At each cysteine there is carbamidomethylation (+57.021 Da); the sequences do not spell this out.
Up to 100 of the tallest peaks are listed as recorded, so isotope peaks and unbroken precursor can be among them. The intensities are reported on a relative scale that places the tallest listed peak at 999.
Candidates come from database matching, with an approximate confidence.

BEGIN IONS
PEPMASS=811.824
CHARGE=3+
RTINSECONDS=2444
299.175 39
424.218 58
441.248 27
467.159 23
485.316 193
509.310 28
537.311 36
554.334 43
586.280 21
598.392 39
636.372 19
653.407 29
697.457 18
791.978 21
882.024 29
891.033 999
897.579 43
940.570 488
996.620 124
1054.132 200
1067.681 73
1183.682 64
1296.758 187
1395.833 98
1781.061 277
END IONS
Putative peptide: AAALNIVPTSTGAAKAVSLVLPQLK
Confidence: fairly high, 90%
Calculated monoisotopic mass: 2432.4366 Da | Explained intensity: 83% | Bonds covered: 10 of 24 | Neutral mass: 2432.450 Da
Assigned peaks: y4 485.316; y5 598.392; y6 697.457; y8 897.579; y10 1067.681; y16 2+ 791.978; y18 1781.061; y18 2+ 891.033; y19 2+ 940.570; y21 2+ 1054.132; b5 441.248; b6 554.334; b7 653.407; y18-H2O 2+ 882.024; b5-NH3 424.218; b6-NH3 537.311; b7-NH3 636.372; internal-ALN 299.175

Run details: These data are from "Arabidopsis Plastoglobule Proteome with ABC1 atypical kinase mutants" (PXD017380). The sample was sourced from Arabidopsis thaliana. Digestion was done with trypsin. Instrument: Q Exactive.